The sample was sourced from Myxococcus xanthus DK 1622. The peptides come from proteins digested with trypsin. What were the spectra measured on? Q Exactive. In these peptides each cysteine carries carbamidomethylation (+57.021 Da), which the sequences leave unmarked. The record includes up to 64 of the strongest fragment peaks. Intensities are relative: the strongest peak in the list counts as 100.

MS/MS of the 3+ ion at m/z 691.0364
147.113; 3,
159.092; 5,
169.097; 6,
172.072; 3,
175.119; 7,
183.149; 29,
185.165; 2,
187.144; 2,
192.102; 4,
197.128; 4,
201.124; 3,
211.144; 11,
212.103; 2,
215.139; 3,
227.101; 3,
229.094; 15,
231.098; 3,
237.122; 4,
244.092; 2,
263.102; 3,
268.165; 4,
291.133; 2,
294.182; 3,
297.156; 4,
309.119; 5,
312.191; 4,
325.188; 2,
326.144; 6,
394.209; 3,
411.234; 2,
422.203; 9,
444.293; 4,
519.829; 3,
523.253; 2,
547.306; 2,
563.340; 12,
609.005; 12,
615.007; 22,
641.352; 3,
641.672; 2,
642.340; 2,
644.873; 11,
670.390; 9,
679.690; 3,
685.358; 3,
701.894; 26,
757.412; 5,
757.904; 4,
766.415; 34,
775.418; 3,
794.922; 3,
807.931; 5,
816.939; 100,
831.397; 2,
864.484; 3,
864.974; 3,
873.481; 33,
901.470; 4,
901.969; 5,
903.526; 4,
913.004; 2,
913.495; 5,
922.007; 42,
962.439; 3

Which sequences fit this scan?
GGNPLTENYSVLRPEVLGR - 99%

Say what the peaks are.
172.07: internal GN, 175.12: y1, 183.15: internal PL-CO, 187.14: internal LT-CO, 197.13: internal LT-H2O, 211.14: internal PL, 212.10: internal NP, 215.14: internal LT, 227.10: internal PE, 229.09: b3, 231.10: internal TE, 244.09: internal EN, 294.18: internal PLT-H2O, 309.12: b4-NH3, 312.19: internal PLT, 325.19: internal NPL, 326.14: b4, 422.20: b5-NH3, 444.29: y4, 519.83: y9^2, 523.25: b6-NH3, 563.34: y10^2, 615.01: y16^3, 644.87: y11^2, 670.39: y6, 685.36: prec-NH3^3, 701.89: y12^2, 757.41: y13-H2O^2, 757.90: y13-NH3^2, 766.42: y13^2, 807.93: y14-H2O^2, 816.94: y14^2, 864.48: y15-H2O^2, 864.97: y15-NH3^2, 873.48: y15^2, 913.00: y16-H2O^2, 913.50: y16-NH3^2, 922.01: y16^2